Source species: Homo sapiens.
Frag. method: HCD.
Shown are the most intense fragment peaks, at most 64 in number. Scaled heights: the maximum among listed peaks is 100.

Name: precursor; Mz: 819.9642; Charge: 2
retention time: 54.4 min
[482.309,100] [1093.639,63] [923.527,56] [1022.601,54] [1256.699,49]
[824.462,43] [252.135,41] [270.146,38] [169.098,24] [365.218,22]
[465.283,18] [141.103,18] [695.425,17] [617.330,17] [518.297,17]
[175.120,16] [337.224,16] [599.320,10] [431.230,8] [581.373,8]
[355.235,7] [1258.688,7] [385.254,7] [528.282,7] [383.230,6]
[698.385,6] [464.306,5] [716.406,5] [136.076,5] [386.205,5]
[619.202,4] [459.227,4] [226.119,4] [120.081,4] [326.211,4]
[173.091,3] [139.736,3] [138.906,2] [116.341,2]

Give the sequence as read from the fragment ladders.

The precursor ion (m/z 819.9642, charge 2+) has a neutral mass of 1637.914 Da.

y ladder, read from the C-terminal end, beginning with water plus a proton (19.018):
y1 175.120: +156.102 = R
y3 385.254: +210.134 = possibly L/I + P (order not shown)
y4 482.309: +97.055 = P
y5 581.373: +99.064 = V
y6 695.425: +114.052 = N
y7 824.462: +129.037 = E
y8 923.527: +99.065 = V
y9 1022.601: +99.074 = V
y10 1093.639: +71.038 = A
y11 1256.699: +163.060 = Y
From the last y ion to the whole peptide (MH+): 382.22 = a gap, not read here

b ladder from the N-terminus, baseline proton = 1.007:
b2 169.098: +168.091 = possibly A + P (order not shown)
b3 270.146: +101.048 = T
b4 383.230: +113.084 = L/I
b6 617.330: +234.100 = possibly A + Y, or F + S, or H + P (order not shown)
b7 716.406: +99.076 = V

So far the sequence reads [gap 168.091]TLYAVVENVP[gap 210.134]R, with masses in place of the unread parts. Any L could be I.

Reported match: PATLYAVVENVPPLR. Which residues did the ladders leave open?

Gap 168.091 -> PA (168.090)
Gap 210.134 -> PL (210.137)
Total: 1637.914 Da calculated, 1637.914 Da from the precursor.

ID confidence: confident
Fragment matches: [(175.120, "y(1)"), (385.254, "y(3)"), (482.309, "y(4)"), (581.373, "y(5)"), (695.425, "y(6)"), (824.462, "y(7)"), (923.527, "y(8)"), (1022.601, "y(9)"), (1093.639, "y(10)"), (1256.699, "y(11)"), (169.098, "b(2)"), (270.146, "b(3)"), (383.230, "b(4)"), (617.330, "b(6)"), (716.406, "b(7)"), (465.283, "y(4)-NH3"), (252.135, "b(3)-H2O"), (365.218, "b(4)-H2O"), (528.282, "b(5)-H2O"), (599.320, "b(6)-H2O"), (698.385, "b(7)-H2O"), (141.103, "a(2)"), (355.235, "a(4)"), (173.091, "int(AT)"), (136.076, "imm. Y")]